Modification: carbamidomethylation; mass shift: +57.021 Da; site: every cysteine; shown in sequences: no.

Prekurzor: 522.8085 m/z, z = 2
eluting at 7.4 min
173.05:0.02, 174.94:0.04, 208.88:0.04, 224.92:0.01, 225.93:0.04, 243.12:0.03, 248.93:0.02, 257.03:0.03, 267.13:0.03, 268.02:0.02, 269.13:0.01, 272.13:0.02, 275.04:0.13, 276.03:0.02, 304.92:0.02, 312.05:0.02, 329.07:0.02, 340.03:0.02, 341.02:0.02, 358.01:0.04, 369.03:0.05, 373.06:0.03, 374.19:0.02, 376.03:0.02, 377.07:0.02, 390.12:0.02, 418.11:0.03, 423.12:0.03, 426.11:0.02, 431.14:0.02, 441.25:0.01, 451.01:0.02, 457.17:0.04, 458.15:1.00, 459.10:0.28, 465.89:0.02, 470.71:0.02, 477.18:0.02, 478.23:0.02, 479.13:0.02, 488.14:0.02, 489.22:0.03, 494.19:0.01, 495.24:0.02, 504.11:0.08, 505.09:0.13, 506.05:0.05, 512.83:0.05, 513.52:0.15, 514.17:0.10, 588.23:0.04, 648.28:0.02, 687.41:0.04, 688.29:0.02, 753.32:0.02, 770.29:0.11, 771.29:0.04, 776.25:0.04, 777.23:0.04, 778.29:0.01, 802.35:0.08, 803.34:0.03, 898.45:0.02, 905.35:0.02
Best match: NKDVVVDKK (prob. 99%)
Mods: none
Elemental formula: C45H81N13O15
Share of listed intensity explained: 26%
Source protein: Protease 3 (ptrA, Q8X6M8)
Order not shown by the fragments: N1-K2
Ions assigned: 225.93 is b2-NH3 | 243.12 is b2 | 257.03 is y2-H2O | 275.04 is y2 | 358.01 is b3 | 373.06 is y3-NH3 | 390.12 is y3 | 457.17 is b4 | 489.22 is y4 | 513.52 is precursor-H2O 2+ | 588.23 is y5 | 687.41 is y6 | 688.29 is y6 isotope | 770.29 is b7 | 771.29 is b7 isotope | 802.35 is y7 | 803.34 is y7 isotope | 898.45 is b8

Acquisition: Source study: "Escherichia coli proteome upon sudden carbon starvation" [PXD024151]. The sample material stems from Escherichia coli. The study compares the proteome of Escherichia coli in exponential growth in LB with cells that were suddenly shifted to carbon-free M9 salts for 4 hours. Each condition has two biological replicates, analysed label-free. Sample conditions: material: cells. Proteins were cut into peptides with trypsin. MS instrument: LTQ Orbitrap Elite | fragmentation: CID. The fragment scans are low resolution (about ±0.5 m/z).